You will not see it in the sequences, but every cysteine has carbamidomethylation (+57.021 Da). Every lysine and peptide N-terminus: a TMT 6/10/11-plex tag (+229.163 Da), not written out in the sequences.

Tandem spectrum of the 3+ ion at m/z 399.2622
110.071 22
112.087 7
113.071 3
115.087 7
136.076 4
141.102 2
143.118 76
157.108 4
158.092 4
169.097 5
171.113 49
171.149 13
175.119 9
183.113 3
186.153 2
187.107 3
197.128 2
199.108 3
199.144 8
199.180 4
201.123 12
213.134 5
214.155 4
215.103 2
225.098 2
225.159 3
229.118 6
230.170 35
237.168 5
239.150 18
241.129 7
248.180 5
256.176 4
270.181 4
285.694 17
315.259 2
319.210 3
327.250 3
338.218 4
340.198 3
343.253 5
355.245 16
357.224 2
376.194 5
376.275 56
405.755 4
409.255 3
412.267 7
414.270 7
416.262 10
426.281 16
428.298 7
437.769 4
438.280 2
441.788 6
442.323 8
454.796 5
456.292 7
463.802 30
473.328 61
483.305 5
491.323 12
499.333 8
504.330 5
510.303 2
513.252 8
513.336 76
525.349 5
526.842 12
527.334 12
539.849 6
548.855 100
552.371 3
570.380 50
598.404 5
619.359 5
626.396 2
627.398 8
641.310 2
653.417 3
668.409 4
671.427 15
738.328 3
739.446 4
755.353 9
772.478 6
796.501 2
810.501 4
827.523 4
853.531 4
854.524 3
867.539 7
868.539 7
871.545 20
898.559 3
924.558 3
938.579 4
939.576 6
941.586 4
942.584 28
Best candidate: VPVTPPK
Est. probability: 0.90
Other contenders: none
Theoretical neutral mass: 1194.7742 Da; Precursor error: -7.9 ppm; Share of listed intensity explained: 22%; Taxon: Homo sapiens; Order not fixed by the main ion series: V1-V3
Annotation: 230.170 is tag ion, 237.168 is y2++, 285.694 is y3++, 376.275 is y1, 473.328 is y2, 552.371 is y3-H2O, 570.380 is y3, 653.417 is y4-H2O, 671.427 is y4

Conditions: The sample was digested using trypsin.